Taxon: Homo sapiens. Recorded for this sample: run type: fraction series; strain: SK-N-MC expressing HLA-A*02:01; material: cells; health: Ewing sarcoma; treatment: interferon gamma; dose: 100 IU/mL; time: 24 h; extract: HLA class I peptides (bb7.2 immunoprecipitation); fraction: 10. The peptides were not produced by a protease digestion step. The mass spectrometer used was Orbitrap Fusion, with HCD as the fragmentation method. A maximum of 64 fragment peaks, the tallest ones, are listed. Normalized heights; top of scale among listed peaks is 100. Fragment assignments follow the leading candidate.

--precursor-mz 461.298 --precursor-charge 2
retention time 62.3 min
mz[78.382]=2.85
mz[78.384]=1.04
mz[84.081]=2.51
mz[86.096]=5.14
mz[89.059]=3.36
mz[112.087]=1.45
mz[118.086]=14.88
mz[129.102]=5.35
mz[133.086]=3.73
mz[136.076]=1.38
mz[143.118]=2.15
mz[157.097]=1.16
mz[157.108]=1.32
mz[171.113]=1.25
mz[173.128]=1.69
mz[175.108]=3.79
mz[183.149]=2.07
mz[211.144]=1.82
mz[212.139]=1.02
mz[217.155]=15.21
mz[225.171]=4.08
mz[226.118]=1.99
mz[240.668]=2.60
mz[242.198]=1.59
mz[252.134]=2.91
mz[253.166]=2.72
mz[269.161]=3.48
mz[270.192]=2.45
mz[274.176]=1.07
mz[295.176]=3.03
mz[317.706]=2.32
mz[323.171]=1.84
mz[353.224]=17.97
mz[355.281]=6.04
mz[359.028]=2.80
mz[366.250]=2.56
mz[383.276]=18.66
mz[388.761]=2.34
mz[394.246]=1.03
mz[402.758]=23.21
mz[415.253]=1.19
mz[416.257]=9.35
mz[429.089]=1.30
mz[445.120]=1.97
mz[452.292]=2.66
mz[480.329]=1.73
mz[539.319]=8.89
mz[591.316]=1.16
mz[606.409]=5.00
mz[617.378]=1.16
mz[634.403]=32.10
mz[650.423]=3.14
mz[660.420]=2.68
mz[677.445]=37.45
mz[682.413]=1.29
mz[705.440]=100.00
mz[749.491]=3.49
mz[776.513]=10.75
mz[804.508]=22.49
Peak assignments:
y1 +V: 118.086
y2 +V: 217.155
y6: 539.319
b2 +RL: 270.192
b3 +L: 383.276
b4 +P: 480.329
b4 2+: 240.668
b6 +PG: 634.403
b6 2+: 317.706
b7 +A: 705.440
b7 2+: 353.224
b8 +V: 804.508
b8 2+: 402.758
b2-NH3: 253.166
b3-NH3: 366.250
b6-NH3: 617.378
b8-NH3 2+: 394.246
a2: 242.198
a3: 355.281
a6: 606.409
a7: 677.445
a8: 776.513
precursor-H2O 2+: 452.292
internal AV-CO: 143.118
internal AV: 171.113
internal LP-CO: 183.149
internal LP: 211.144
internal PGA: 226.118
internal PPG: 252.134
internal PPGA: 323.171
immonium L/I: 86.096
immonium R-NH3: 112.087
Ranked matches:
1. RLLPPGAVV: firm, 99%
PTMs: none
Chemical formula: C43H76N12O10
Species: Homo sapiens
Neutral mass: 920.581 Da
Order not shown by the fragments: R1-L2, P5-G6